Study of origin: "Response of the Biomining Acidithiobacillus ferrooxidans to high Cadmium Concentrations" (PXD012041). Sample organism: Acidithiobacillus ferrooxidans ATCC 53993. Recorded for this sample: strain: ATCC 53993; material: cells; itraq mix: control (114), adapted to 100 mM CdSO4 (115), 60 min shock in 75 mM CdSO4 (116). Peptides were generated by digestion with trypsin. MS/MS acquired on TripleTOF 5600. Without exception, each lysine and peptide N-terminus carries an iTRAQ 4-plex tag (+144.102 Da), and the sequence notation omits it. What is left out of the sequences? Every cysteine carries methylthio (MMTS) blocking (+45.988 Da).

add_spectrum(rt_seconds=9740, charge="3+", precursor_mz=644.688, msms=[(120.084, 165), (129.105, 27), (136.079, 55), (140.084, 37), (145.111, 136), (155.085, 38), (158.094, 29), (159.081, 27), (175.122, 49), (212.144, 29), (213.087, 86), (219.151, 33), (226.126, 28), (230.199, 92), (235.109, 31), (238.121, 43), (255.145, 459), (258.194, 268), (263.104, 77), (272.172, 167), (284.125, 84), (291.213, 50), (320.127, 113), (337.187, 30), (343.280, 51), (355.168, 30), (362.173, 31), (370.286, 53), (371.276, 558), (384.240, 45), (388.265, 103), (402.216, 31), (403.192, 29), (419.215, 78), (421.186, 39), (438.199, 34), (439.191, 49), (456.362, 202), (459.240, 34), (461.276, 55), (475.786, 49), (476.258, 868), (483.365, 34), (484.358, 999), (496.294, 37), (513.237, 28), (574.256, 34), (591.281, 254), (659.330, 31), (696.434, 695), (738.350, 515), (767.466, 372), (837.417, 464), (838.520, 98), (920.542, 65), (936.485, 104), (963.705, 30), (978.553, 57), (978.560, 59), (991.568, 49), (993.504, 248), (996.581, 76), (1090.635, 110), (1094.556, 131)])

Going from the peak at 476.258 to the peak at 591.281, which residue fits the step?
The interval measures 115.023 and matches aspartate (D), residue mass 115.027.

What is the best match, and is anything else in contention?
LLLPDAATGVVFDGFPR, probability 99%

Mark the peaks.
immonium F 120.084, y1-NH3 158.094, y1 175.122, int. PD 213.087, a1 230.199, y2-NH3 255.145, b1 258.194, y2 272.172, a2 343.280, b2 371.276, y3-NH3 402.216, y7++ 419.215, a3 456.362, y4-NH3 459.240, y4 476.258, b3 484.358, y5-NH3 574.256, y5 591.281, b5 696.434, y6 738.350, b6 767.466, y7 837.417, b7 838.520, y8 936.485, b9-H2O 978.560, y9 993.504, b9 996.581, y10 1094.556

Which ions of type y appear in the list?
y1, y2, y4, y5, y6, y7, y8, y9 and y10.